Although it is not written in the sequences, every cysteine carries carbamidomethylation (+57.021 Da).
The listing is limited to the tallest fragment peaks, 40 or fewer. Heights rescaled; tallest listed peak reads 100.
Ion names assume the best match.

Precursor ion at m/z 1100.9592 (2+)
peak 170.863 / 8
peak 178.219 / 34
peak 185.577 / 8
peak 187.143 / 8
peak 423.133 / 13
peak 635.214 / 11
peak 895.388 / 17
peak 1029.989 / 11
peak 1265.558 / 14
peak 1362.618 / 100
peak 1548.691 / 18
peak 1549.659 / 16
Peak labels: 895.388 -> y7, 1265.558 -> y11, 1362.618 -> y12 +P, 1548.691 -> y13 +W, 423.133 -> b3 +DFC, 635.214 -> b5-18
Candidate peptides:
1. DFCTEWPAALDSDEKCEK	0.90
Calculated mass: 2199.9089 Da
Precursor mass error: -2.3 ppm
Explained intensity: 67%
Bond coverage: 5 of 17
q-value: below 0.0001
Source protein: Small ribosomal subunit protein mS35 (MRPS35, P82673)
Residues: 128-145
Observed mass: 2199.904 Da

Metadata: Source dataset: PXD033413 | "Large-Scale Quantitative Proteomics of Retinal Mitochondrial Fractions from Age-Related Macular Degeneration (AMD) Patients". The sample was sourced from Homo sapiens. Digested with trypsin. The instrument was Orbitrap Fusion Lumos.